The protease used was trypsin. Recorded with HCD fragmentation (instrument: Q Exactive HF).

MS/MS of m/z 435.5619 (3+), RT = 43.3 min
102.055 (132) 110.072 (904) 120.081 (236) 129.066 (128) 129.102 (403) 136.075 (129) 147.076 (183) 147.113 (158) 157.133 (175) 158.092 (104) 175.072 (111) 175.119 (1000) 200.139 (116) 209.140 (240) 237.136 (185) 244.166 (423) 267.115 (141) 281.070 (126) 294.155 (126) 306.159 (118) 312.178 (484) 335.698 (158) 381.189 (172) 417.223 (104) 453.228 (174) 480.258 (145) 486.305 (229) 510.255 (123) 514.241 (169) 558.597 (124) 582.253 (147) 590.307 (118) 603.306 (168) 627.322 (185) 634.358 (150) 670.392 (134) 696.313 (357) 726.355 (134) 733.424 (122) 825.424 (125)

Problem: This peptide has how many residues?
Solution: Length: 11 residues.

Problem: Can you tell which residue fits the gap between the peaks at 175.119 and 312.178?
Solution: The separation is 137.059, consistent with histidine (H) at residue mass 137.059.

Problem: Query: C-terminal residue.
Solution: R, arginine.

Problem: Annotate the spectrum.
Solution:
175.119  y1 +R
312.178  y2 +H
726.355  y6
825.424  y7 +V
510.255  y8^2 +H(+57.02)
603.306  y10^2 +SV
480.258  b4
158.092  y1-NH3
381.189  internal SVH(+57.02)
102.055  immonium E
110.072  immonium H

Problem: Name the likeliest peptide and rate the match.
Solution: VSVH(+57.02)VIEGDHR
How sure: 90%

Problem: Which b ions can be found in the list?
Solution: b4.

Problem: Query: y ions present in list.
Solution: y1, y2, y6, y7, y8 and y10.

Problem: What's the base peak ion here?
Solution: The ion at m/z 175.119 is y1, corresponding to the last residue (R), charge 1+.

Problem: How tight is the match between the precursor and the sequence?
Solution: The calculated value is m/z 435.5617, and the resulting error is +0.4 ppm.